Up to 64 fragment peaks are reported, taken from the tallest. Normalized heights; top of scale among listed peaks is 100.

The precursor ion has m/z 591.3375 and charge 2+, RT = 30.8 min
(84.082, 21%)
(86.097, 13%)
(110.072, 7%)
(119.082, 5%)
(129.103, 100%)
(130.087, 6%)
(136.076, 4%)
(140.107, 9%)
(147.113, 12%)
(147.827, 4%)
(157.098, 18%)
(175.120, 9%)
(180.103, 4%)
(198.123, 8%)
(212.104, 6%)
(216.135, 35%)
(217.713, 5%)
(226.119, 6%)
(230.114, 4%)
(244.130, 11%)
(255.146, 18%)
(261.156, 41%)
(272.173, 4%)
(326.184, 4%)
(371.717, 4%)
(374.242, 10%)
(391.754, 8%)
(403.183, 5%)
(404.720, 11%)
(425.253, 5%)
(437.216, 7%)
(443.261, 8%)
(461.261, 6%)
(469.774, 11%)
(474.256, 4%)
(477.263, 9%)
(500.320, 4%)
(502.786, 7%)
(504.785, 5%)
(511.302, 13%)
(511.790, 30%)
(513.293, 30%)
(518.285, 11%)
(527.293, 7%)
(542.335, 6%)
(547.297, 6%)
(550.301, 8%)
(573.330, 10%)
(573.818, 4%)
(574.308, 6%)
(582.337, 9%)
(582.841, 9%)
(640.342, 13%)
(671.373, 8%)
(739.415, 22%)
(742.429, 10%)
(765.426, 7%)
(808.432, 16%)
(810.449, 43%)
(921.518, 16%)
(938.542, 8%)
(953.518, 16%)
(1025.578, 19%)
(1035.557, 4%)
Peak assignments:
147.113	y1 +K
261.156	y2 +N
374.242	y3 +I
511.302	y4 +H
640.342	y5 +E
739.415	y6 +V
810.449	y7 +A
938.542	y8 +K
469.774	y8^2+
1025.578	y9 +S
513.293	y9^2+
157.098	b2 +GV
244.130	b3 +S
443.261	b5 +KA
542.335	b6 +V
671.373	b7 +E
808.432	b8 +H
404.720	b8^2+
921.518	b9 +I
461.261	b9^2+
1035.557	b10 +N
518.285	b10^2+
130.087	y1-17
504.785	y9-17^2+
226.119	b3-18
425.253	b5-18
129.103	a2
216.135	a3
582.337	p-18^2+
437.216	internal-AVEH
84.082	immonium K-17
86.097	immonium L/I
110.072	immonium H
582.841	p-18^2+ isotope
Top hit: GVSKAVEHINK (firm)
Monoisotopic mass: 1180.6564 Da
Mass error: +3.4 ppm
Cleavages seen: 9 of 10
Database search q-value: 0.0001
Measured neutral mass: 1180.660 Da

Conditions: Species sampled: Homo sapiens. Sample conditions: strain: U2OS; material: cells (histone gel bands from total extract). Peptides were generated by digestion with trypsin. Data were collected with HCD fragmentation on Q Exactive HF.